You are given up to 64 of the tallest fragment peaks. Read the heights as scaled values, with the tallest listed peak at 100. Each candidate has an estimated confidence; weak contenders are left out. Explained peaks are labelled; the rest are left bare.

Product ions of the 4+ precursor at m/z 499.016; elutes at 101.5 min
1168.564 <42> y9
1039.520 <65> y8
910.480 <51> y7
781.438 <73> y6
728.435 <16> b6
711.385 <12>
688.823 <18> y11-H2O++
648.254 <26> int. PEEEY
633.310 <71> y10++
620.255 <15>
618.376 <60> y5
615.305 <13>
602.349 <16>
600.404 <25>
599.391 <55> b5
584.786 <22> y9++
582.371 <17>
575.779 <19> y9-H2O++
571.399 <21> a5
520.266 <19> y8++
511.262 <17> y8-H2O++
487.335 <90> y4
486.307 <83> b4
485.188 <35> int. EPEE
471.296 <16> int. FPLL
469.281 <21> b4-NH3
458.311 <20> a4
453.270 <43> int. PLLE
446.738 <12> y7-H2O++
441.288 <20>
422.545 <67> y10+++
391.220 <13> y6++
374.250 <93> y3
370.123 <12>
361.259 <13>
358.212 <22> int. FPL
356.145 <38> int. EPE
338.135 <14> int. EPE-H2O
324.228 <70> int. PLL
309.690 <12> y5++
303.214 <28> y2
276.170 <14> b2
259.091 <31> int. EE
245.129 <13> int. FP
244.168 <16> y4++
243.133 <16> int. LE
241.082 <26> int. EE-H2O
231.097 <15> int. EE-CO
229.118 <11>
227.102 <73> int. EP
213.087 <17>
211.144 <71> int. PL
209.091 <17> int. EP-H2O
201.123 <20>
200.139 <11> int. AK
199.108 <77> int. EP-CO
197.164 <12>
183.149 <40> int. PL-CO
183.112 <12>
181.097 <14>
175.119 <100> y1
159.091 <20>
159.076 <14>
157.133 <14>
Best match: KFPLLEPEEEYMLAKR
Confidence: 99%
Mods: none
Formula: C92H145N21O26S
Monoisotopic mass: 1992.0390 Da
Explained intensity: 87%
Source protein: RNA polymerase sigma factor RpoH (rpoH-2, Q5LTK5)
Observed mass: 1992.035 Da

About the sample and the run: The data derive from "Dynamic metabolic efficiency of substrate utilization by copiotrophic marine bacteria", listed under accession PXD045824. The study's record names Alteromonas macleodii and Ruegeria pomeroyi DSS-3. Sample conditions: strain: DSS-3; material: cells; medium: glucose + acetate. Proteins were digested with trypsin. Source instrument: Orbitrap Fusion.